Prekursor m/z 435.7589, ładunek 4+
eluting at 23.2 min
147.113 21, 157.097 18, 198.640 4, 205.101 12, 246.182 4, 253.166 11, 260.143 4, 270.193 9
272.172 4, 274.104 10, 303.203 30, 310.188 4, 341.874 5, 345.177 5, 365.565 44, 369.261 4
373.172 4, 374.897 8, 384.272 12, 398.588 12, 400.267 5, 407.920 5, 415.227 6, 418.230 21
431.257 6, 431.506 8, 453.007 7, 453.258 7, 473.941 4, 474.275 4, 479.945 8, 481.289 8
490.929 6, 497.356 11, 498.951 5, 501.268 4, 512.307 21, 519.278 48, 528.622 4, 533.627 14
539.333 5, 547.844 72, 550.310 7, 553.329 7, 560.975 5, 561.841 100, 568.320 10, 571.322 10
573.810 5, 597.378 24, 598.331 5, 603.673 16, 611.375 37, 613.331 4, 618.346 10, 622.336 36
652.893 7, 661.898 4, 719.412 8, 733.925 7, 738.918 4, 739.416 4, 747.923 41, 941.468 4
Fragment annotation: 147.11 is y1; 157.10 is internal GV; 246.18 is y2; 253.17 is b2-NH3; 260.14 is y5++; 270.19 is b2; 274.10 is internal TDG; 303.20 is y3; 341.87 is b9+++; 369.26 is b3; 373.17 is internal VTDG; 374.90 is b10+++; 384.27 is internal RVK; 407.92 is b11+++; 415.23 is y12+++; 418.23 is y4; 431.26 is precursor-H2O++++; 431.51 is precursor-NH3++++; 479.95 is b13+++; 497.36 is b4; 498.95 is b14+++; 501.27 is y5-H2O; 512.31 is b9++; 519.28 is y5; 553.33 is b10-NH3++; 561.84 is b10++; 573.81 is y11++; 611.38 is b11++; 613.33 is y12-H2O++; 618.35 is y6; 622.34 is y12++; 652.89 is b12-H2O++; 661.90 is b12++; 719.41 is b13++; 738.92 is b14-H2O++; 739.42 is b14-NH3++; 747.92 is b14++
Peptide candidates:
#1 IRVKPDRTGVVTDGVK: 99%
Mods: none | Elemental formula: C75H134N24O23 | Theoretical neutral mass: 1739.0054 Da | Precursor error: +0.6 ppm | Explained intensity: 64% | Bond coverage: 11 of 15 | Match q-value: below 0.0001 | Measured neutral mass: 1739.006 Da

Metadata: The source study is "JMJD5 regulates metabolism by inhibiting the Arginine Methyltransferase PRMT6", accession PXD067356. The study's record names Homo sapiens and Mus musculus. Conditions of this sample: genotype: JMJD5 catalytically dead mutant. enzyme=trypsin. The mass spectrometer used was Orbitrap Fusion Lumos, with HCD as the fragmentation method.